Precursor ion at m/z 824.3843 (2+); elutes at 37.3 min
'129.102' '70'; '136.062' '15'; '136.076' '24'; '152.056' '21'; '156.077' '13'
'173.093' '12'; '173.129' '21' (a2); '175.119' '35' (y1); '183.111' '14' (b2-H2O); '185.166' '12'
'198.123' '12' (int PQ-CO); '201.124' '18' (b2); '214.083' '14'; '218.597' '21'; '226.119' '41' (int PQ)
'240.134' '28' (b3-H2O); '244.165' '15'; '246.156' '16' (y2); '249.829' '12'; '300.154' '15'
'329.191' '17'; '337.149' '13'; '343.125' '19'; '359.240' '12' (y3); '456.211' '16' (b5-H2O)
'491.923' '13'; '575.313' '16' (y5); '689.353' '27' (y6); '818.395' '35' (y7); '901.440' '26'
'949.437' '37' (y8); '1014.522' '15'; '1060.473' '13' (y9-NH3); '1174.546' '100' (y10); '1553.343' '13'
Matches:
1. LSGSEPQMENSELAR, 0.99
Modifications: none | Elemental formula: C66H110N20O27S | Error: -1.8 ppm | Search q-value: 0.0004 | Stretches of unproven order: L1-S2, G3-E5, P6-Q7, S11-E12

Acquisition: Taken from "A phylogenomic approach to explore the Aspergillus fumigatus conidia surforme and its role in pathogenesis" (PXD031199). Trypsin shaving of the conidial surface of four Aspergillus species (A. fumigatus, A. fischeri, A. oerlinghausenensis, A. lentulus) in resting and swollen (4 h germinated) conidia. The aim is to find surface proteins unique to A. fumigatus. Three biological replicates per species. Trypsin shaving of 1e9 conidia for 5 min at 37 C, filtered, acidified, dried; nanoLC (C18, 90 min gradient) on Q Exactive HF, Top15 DDA, positive mode. Sample conditions: material: conidial surface peptides (trypsin shaving); medium: potato dextrose agar. The protein sample was treated with trypsin for digestion. The mass spectrometer was Q Exactive HF.